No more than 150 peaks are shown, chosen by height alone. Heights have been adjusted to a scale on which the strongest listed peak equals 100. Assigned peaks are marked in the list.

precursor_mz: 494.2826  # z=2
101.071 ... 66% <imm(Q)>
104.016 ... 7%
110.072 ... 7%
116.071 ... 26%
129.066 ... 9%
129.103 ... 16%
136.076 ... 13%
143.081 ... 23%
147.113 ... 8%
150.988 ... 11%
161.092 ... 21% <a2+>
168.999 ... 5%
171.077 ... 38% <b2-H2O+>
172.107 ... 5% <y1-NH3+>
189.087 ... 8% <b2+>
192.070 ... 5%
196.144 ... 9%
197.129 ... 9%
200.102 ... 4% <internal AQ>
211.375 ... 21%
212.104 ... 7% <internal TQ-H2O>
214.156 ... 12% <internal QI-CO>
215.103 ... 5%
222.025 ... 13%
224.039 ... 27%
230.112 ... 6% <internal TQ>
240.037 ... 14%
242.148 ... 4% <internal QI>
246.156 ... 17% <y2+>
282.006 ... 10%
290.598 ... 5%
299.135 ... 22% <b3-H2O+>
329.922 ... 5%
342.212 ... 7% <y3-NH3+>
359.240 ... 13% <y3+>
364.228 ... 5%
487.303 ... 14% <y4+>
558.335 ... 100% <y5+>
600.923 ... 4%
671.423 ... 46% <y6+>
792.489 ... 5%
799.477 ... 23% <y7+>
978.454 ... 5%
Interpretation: STQIAQLGR(me) [strong]
Modified residues: methylation on R9 | Molecular formula: C41H74N14O14 | Explained intensity: 61% | Bonds covered: 6 of 8 | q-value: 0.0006 | Species: Bacillus subtilis | Neutral mass: 986.551 Da | Order not fixed by the main ion series: S1-T2, G8-R9

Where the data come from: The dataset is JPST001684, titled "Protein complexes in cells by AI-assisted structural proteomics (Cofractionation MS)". Taxonomy: Bacillus subtilis subsp. subtilis str. 168. Conditions of this sample: strain: 168. The peptides result from digestion with trypsin. Instrument = Q Exactive.